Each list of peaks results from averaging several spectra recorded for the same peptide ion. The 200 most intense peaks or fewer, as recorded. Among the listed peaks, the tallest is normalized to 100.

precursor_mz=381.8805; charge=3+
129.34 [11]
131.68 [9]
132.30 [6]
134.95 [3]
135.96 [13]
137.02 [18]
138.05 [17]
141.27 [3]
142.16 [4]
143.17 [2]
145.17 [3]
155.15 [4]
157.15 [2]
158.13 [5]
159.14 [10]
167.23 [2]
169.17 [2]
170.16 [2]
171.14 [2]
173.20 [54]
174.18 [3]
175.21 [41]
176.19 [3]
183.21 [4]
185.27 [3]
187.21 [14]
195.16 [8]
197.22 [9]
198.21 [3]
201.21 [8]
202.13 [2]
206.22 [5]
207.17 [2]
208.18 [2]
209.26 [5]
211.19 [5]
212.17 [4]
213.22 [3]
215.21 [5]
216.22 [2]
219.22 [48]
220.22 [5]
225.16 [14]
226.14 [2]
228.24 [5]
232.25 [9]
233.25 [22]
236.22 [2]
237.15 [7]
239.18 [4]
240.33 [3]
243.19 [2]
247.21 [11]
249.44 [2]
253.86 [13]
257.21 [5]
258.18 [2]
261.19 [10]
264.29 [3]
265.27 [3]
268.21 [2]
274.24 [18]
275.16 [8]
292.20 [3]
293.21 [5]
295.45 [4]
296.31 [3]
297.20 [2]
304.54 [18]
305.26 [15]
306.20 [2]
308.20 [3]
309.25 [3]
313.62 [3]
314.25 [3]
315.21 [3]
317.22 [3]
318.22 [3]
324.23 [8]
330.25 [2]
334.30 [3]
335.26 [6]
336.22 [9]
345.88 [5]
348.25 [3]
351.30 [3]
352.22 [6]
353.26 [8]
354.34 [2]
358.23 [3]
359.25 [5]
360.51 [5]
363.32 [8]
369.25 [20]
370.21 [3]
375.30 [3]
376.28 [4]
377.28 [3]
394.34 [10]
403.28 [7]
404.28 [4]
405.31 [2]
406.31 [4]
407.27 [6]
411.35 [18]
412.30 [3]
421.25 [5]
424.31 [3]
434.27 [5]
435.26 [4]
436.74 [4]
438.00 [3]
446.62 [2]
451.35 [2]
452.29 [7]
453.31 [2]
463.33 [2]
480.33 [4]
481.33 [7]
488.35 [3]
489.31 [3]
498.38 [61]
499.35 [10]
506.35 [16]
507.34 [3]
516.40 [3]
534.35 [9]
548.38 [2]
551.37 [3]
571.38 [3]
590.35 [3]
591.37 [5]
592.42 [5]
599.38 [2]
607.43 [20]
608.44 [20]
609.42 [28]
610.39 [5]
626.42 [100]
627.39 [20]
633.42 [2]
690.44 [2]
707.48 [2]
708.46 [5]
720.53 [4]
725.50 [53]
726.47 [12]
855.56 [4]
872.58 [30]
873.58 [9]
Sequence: ASIFVQSHVR (0.99)
PTMs: none | Theoretical neutral mass: 1142.6196 Da | Bonds covered: 8 of 9 | Order taken from the database: A1-S2
Annotated peaks: 157.15 (y1-H2O+), 159.14 (b2+), 175.21 (y1+), 274.24 (y2+), 363.32 (y6++), 394.34 (y3-NH3+), 411.35 (y3+), 412.30 (y3+ M+1), 498.38 (y4+), 499.35 (y4+ M+1), 609.42 (y5-NH3+), 610.39 (y5-NH3+ M+1), 626.42 (y5+), 627.39 (y5+ M+1), 725.50 (y6+), 726.47 (y6+ M+1), 872.58 (y7+), 873.58 (y7+ M+1)

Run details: The sample comes from Zea mays. Fragment ions were generated by HCD. Low-resolution MS/MS; allow 0.5 m/z on fragment masses.